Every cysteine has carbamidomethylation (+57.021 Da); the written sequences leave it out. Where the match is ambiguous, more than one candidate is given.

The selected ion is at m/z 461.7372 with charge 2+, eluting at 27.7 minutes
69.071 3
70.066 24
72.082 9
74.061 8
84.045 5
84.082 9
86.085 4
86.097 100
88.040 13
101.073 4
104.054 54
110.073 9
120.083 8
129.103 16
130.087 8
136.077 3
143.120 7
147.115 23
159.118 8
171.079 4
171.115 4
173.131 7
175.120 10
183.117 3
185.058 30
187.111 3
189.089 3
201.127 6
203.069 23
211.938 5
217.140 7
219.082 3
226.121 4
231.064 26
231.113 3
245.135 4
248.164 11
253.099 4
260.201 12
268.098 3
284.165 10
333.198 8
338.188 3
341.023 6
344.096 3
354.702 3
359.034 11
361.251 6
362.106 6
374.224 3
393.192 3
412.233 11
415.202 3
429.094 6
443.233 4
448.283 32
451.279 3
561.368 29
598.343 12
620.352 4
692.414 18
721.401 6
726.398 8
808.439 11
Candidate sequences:
1. DDMISTLK (confidence 99%)
Mods: none
Chemical formula: C38H67N9O15S
Precursor error: +13.1 ppm
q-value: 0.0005
Source protein: T-complex protein 1 subunit gamma (CCT3, P49368)
Location: 131-138
Species: Homo sapiens
Precursor neutral mass: 921.460 Da
Order not fixed by the main ion series: none
Fragment ions: Imm-T = 74.061 | Imm-K-NH3 = 84.082 | Imm-L/I = 86.097 | a1 = 88.040 | Imm-M = 104.054 | y1-H2O = 129.103 | y1-NH3 = 130.087 | y1 = 147.115 | int(ST-H2O) = 171.079 | int(IS-CO) = 173.131 | int(IS-H2O) = 183.117 | int(ST) = 189.089 | int(IS) = 201.127 | a2 = 203.069 | int(MI-CO) = 217.140 | b2 = 231.064 | int(MI) = 245.135 | y2 = 260.201 | b3-H2O = 344.096 | y3 = 361.251 | b3 = 362.106 | y4 = 448.283 | y5 = 561.368 | y6 = 692.414

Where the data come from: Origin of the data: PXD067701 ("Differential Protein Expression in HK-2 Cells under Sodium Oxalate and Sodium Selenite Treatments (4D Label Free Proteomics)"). In terms of species, the sample is from Homo sapiens. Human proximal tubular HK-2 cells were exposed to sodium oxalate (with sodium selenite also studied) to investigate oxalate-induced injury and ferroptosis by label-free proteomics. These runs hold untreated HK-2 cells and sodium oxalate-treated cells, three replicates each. Experimental condition: strain: HK-2; material: cells. Digestion was done with trypsin. Precursors were fragmented using HCD; instrument: Q Exactive.